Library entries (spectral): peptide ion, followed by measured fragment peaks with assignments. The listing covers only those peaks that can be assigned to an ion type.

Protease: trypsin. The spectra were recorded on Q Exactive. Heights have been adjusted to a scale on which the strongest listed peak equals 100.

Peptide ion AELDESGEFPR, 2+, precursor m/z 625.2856
- (173.090) 71 a2+
- (175.117) 95 y1+
- (201.085) 77 b2+
- (201.121) 28 int. LD-CO
- (229.116) 24 int. LD
- (245.074) 17 int. DE
- (255.142) 17 y2-NH3+
- (272.169) 38 y2+
- (340.146) 4 int. ELD-H2O
- (358.157) 4 int. ELD
- (419.236) 21 y3+
- (548.275) 5 y4+
- (605.298) 33 y5+
- (692.329) 68 y6+
- (803.360) 11 y7-H2O+
- (821.369) 61 y7+
- (918.384) 8 y8-H2O+
- (936.395) 100 y8+
- (1049.477) 67 y9+
Confidence: 90%